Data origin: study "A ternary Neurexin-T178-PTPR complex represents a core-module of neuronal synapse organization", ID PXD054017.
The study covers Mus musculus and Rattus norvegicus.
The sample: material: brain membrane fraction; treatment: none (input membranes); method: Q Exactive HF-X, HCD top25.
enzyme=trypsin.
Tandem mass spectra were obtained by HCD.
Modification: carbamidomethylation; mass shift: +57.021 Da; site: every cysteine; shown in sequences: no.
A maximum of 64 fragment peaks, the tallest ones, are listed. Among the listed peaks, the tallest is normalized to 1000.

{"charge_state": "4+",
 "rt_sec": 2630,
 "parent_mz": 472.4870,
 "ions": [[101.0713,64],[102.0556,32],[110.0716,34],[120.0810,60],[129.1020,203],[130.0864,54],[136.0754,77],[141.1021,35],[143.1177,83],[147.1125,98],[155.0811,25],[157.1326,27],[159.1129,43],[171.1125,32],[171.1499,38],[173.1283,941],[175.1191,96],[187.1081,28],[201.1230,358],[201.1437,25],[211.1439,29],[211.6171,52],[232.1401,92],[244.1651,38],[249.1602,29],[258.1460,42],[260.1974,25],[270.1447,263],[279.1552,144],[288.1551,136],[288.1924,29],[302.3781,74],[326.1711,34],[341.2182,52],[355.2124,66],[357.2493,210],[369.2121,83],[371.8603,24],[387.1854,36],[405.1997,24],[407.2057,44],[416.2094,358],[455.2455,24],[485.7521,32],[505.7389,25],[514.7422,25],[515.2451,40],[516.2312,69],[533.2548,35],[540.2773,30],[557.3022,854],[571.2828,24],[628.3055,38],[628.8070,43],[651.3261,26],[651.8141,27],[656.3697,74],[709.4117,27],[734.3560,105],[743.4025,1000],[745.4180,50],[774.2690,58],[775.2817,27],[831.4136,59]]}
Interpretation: KEEETEPRGGGLGQAGGSK
Probability correct: 90%
Alternatives: none in contention
Modifications: none; Chemical formula: C76H127N25O31; Theoretical neutral mass: 1885.9130 Da; Mass error: +3.1 ppm; Explained intensity: 15%; Bond coverage: 5 of 18; Protein's organism: Mus musculus; Measured neutral mass: 1885.919 Da; Order taken from the database: K1-E2, T5-G9, G10-S18
Marked peaks: 147.1125 y1; 831.4136 y10; 416.2094 y10²⁺; 258.1460 b2; 387.1854 b3; 516.2312 b4; 129.1020 y1-H2O; 130.0864 y1-NH3; 407.2057 y10-H2O²⁺; 101.0713 Q immonium; 102.0556 E immonium